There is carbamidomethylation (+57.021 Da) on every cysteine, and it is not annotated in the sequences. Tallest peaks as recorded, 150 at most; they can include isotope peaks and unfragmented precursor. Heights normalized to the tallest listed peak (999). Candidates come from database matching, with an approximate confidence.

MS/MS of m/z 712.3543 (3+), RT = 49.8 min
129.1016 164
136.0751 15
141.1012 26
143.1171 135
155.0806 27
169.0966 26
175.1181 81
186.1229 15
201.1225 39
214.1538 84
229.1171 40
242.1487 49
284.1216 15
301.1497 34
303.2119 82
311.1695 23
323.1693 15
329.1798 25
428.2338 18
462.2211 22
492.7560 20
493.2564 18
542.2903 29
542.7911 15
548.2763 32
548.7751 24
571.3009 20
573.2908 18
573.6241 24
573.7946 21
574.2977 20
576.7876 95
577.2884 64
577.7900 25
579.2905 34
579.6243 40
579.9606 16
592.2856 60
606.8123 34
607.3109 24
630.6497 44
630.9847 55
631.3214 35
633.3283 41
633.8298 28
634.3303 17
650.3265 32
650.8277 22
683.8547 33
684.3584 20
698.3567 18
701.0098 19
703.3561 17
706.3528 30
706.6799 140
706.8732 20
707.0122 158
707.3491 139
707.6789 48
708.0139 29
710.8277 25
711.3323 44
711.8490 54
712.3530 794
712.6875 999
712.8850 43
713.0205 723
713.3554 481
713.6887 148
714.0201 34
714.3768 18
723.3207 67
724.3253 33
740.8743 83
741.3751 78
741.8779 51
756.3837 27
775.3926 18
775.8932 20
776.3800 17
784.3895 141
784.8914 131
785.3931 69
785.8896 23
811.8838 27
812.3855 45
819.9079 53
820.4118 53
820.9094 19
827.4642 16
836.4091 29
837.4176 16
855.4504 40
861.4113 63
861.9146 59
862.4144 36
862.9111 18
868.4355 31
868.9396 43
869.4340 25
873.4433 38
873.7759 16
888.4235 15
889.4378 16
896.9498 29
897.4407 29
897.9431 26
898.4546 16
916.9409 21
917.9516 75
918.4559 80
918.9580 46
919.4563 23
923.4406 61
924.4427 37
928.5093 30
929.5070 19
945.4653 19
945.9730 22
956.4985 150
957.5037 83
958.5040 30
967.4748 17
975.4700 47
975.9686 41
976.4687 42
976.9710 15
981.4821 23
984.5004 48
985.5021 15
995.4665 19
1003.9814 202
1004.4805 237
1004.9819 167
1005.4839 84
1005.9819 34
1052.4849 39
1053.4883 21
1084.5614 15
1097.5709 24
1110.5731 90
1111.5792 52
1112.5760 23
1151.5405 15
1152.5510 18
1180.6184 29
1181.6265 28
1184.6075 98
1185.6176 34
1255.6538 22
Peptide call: KGDIVARDEVESLMCEKR, probability 0.99
Modified residues: only the fixed ones | Molecular formula: C87H151N27O31S2 | Error: -4.7 ppm | Explained intensity: 61% | Taxon: Homo sapiens | Neutral mass: 2134.041 Da | Residues whose order the peaks leave open: A6-D8, C15-E16
Fragment annotation:
b2-NH3: 169.0966
y1: 175.1181
b2: 186.1229
b3-NH3: 284.1216
b3: 301.1497
y2: 303.2119
b8++: 428.2338
y7++: 462.2211
b9++: 492.7560
b9++ isotope: 493.2564
b10++: 542.2903
b10++ isotope: 542.7911
y4: 592.2856
b11++: 606.8123
b11++ isotope: 607.3109
b12++: 650.3265
b12++ isotope: 650.8277
b13-NH3++: 698.3567
prec-H2O+++: 706.3528
prec-NH3+++: 706.6799
b13++: 706.8732
prec-NH3+++ isotope: 707.0122
prec-NH3+++ 2nd isotope: 707.3491
prec-NH3+++ 3rd isotope: 707.6789
prec+++: 712.3530
prec+++ isotope: 712.6875
prec+++ 2nd isotope: 713.0205
prec+++ 3rd isotope: 713.3554
y5: 723.3207
y5 isotope: 724.3253
y13++: 811.8838
y13++ isotope: 812.3855
y6: 836.4091
y6 isotope: 837.4176
y14++: 861.4113
y14++ isotope: 861.9146
y14++ 2nd isotope: 862.4144
y14++ 3rd isotope: 862.9111
y15++: 917.9516
y15++ isotope: 918.4559
y15++ 2nd isotope: 918.9580
y15++ 3rd isotope: 919.4563
y7: 923.4406
y7 isotope: 924.4427
b9-NH3: 967.4748
y16++: 975.4700
y16++ isotope: 975.9686
y16++ 2nd isotope: 976.4687
y16++ 3rd isotope: 976.9710
b9: 984.5004
b9 isotope: 985.5021
y17-NH3++: 995.4665
y17++: 1003.9814
y17++ isotope: 1004.4805
y17++ 2nd isotope: 1004.9819
y17++ 3rd isotope: 1005.4839
y8: 1052.4849
y8 isotope: 1053.4883
y9: 1151.5405
y9 isotope: 1152.5510

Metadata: The sample derives from Homo sapiens. Sample conditions: extract: whole proteome; method: triplex SILAC (light/medium/heavy), basic reversed-phase fractionation, Q Exactive; silac mix: light lenalidomide 1 uM, medium lenalidomide 10 uM, heavy DMSO; fraction: 22. Protein cleavage by trypsin. Dissociation method: HCD.